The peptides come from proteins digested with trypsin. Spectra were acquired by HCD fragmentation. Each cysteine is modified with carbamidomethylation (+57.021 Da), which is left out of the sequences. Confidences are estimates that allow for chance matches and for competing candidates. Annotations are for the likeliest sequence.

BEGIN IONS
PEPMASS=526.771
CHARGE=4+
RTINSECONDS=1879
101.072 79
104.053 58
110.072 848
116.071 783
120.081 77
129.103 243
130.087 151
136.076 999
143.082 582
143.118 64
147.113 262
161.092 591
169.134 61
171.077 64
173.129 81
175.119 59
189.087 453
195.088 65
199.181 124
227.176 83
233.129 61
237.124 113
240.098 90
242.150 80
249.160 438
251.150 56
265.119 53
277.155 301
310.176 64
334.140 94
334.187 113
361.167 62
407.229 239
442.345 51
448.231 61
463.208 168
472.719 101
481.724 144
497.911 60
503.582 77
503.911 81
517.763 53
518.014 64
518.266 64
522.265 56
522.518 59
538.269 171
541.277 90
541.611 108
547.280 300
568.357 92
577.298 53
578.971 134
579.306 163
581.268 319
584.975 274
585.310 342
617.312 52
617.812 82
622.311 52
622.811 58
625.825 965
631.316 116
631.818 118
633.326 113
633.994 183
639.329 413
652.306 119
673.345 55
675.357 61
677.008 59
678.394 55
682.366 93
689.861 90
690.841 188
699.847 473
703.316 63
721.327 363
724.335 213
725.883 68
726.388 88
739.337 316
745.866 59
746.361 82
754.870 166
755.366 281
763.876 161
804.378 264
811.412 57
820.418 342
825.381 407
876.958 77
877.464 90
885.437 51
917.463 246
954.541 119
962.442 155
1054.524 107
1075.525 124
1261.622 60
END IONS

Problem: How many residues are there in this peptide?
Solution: It has 18 residues.

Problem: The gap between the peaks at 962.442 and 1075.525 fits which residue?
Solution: Peak-to-peak difference 113.083; matches leucine or isoleucine (L/I), residue mass 113.084.

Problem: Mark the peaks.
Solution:
101.072 → imm(Q)
104.053 → imm(M)
110.072 → imm(H)
129.103 → y1-H2O
130.087 → y1-NH3
136.076 → imm(Y)
147.113 → y1
161.092 → a2
171.077 → b2-H2O
189.087 → b2
199.181 → internal LI-CO
227.176 → internal LI
237.124 → internal TY-CO
242.150 → internal IQ
249.160 → internal YL-CO
251.150 → internal IH
265.119 → internal TY
277.155 → internal YL
310.176 → y2
334.140 → b3-H2O
407.229 → y3
472.719 → y8-H2O^2
481.724 → y8^2
522.265 → prec-H2O^4
522.518 → prec-NH3^4
538.269 → y4
547.280 → y14^3
584.975 → y15^3
585.310 → y15^3 iso1
622.311 → y11-H2O^2
622.811 → y11-H2O^2 iso1
631.316 → y11^2
631.818 → y11^2 iso1
639.329 → y16^3
690.841 → y12-H2O^2
699.847 → y12^2
724.335 → y6
754.870 → y13-H2O^2
755.366 → y13-NH3^2
763.876 → y13^2
811.412 → y14-H2O^2
820.418 → y14^2
825.381 → y7
876.958 → y15^2
877.464 → y15^2 iso1
962.442 → y8
1075.525 → y9
1261.622 → y11

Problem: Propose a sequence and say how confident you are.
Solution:
#1 STYLIQHSVIHTGEMPYK 0.99

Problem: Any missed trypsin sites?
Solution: There are none.

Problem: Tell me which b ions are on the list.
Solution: b2.